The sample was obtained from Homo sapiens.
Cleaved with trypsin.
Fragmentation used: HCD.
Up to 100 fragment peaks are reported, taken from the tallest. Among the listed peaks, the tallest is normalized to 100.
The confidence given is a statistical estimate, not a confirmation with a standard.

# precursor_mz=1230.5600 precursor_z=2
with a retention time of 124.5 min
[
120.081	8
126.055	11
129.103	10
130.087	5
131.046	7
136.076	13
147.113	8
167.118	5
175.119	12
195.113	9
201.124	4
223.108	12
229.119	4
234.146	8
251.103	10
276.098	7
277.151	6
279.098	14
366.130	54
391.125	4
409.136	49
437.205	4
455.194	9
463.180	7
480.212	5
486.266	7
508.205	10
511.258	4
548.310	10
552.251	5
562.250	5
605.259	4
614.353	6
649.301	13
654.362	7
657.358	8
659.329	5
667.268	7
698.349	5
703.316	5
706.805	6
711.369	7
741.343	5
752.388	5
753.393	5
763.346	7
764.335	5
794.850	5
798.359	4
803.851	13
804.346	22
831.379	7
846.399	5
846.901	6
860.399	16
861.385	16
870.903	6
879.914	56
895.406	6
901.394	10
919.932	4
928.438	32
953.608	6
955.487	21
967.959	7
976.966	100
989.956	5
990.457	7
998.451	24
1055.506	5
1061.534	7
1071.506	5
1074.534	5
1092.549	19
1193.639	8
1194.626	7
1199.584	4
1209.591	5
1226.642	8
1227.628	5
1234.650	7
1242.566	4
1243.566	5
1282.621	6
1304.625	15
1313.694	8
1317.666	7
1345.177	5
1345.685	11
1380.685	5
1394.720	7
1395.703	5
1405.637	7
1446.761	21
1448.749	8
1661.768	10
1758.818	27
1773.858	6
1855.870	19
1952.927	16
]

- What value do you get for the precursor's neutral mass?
  2459.105 Da, where the mass equals 2 times (m/z − 1.00728).

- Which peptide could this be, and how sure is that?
  (carb)-SYDVPPPPMEPDHPFYSNISK
Assignment confidence: 0.99
Alternative assignments: n/a

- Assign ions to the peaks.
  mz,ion
147.11,y1
234.15,y2
548.31,y5
711.37,y6
955.49,y8
1092.55,y9
1304.63,y11
1661.77,y14
831.38,y14(2+)
1758.82,y15
879.91,y15(2+)
1855.87,y16
928.44,y16(2+)
1952.93,y17
976.97,y17(2+)
131.05,b1
409.14,b3
508.21,b4
605.26,b5
129.10,y1-18
130.09,y1-17
1074.53,y9-18
870.90,y15-18(2+)
919.93,y16-17(2+)
967.96,y17-18(2+)
276.10,b2-18
391.13,b3-18
480.21,a4
167.12,internal PP-28
195.11,internal PP
201.12,internal IS
223.11,internal YS-28
251.10,internal YS
279.10,internal YD
455.19,internal PPME
552.25,internal PPPME
649.30,internal PPPPME
120.08,imm. F
136.08,imm. Y